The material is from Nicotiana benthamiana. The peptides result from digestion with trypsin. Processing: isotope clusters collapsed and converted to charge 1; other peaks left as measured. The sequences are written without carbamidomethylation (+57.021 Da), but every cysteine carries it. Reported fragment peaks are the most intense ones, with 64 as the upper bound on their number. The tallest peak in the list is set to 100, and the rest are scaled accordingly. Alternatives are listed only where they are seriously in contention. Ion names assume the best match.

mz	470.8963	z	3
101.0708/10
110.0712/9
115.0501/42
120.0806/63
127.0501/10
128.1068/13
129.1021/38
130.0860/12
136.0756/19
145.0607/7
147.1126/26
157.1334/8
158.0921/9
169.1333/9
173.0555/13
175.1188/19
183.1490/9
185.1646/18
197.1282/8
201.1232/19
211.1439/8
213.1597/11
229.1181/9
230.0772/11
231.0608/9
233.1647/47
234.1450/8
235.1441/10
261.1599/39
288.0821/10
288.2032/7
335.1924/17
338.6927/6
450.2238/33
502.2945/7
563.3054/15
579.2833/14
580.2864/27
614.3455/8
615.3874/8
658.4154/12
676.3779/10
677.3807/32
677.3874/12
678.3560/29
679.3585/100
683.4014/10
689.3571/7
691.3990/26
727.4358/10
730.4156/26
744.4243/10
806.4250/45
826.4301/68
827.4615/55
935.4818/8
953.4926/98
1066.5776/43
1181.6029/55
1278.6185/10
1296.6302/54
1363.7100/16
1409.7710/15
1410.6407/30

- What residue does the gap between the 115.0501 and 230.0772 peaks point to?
  A residue mass of 115.0269, that of aspartate (D), matches the observed gap of 115.0271.

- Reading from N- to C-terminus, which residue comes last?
  K (lysine).

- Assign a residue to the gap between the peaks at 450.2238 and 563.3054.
  A gap of 113.0816 fits leucine or isoleucine (L/I), residue mass 113.0841.

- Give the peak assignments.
  147.1126 is y1 +K, 234.1450 is y2 +S, 335.1924 is y3 +T, 450.2238 is y4 +D, 563.3054 is y5 +L, 691.3990 is y6 +K, 806.4250 is y7 +D, 953.4926 is y8 +F, 1066.5776 is y9 +L, 1181.6029 is y10 +D, 1296.6302 is y11 +D, 115.0501 is b2 +GG, 230.0772 is b3 +D, 129.1021 is y1-H2O, 130.0860 is y1-NH3, 935.4818 is y8-H2O, 1278.6185 is y11-H2O, 288.0821 is int(GDD), 120.0806 is imm(F)

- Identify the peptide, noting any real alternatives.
  * GGDDLFDKLDTSK - 0.99

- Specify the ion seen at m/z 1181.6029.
  That's y10 at m/z 1181.6029, in other words the last 10 residues (DLFDKLDTSK), charge 1+.

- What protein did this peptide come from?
  DNA topoisomerase I (LOC104237816, A0A1U7XTW7, Nicotiana sylvestris), residues 669 to 681; the same sequence is also encoded elsewhere (other genes: 3).

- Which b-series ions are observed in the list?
  b2 and b3.

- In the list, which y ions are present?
  y1, y2, y3, y4, y5, y6, y7, y8, y9, y10 and y11.